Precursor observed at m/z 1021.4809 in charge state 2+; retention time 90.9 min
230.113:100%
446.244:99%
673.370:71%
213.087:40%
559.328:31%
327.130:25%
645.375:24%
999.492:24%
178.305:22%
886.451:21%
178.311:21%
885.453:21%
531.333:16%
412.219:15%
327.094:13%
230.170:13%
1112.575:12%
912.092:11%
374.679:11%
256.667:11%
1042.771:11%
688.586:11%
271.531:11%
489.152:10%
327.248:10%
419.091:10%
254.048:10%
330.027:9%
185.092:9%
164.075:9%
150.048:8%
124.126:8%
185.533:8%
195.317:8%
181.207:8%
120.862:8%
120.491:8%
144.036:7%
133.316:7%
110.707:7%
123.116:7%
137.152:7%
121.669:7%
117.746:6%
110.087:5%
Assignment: (+229.16)-TDLNPDNLQGGDDLDPN (confidence 85%)
Modifications: a TMT 6/10/11-plex tag on the N-terminus
Molecular formula: C81[13C]4H133N22[15N]O35
Precursor mass error: +1.6 ppm
Protein: Creatine kinase B-type (Ckb, Q04447)
Protein positions: 108-124
Organism: Mus musculus
Neutral mass: 2040.947 Da
Termini: one end was not made by the enzyme
Stretches of unproven order: T1-D2, P5-D6, Q9-D15, P16-N17
Fragment ions:
230.113:100% y2
446.244:99% b2
673.370:71% b4
213.087:40% y2-NH3
559.328:31% b3
327.130:25% y3-H2O
645.375:24% a4
999.492:24% b7
178.305:22% none
886.451:21% b6 M+1
178.311:21% none
885.453:21% b6
531.333:16% a3
412.219:15% none
327.094:13% none
230.170:13% cleaved tag
1112.575:12% b8
912.092:11% none
374.679:11% none
256.667:11% none
1042.771:11% none
688.586:11% none
271.531:11% none
489.152:10% none
327.248:10% none
419.091:10% none
254.048:10% none
330.027:9% none
185.092:9% none
164.075:9% none
150.048:8% none
124.126:8% none
185.533:8% none
195.317:8% none
181.207:8% none
120.862:8% none
120.491:8% none
144.036:7% none
133.316:7% none
110.707:7% none
123.116:7% none
137.152:7% none
121.669:7% none
117.746:6% none
110.087:5% none

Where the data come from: Organism(s): Mus musculus. Experimental condition: material: jejunal tissue. Proteolysis: trypsin. Instrument: Orbitrap Fusion Lumos; fragmentation: HCD.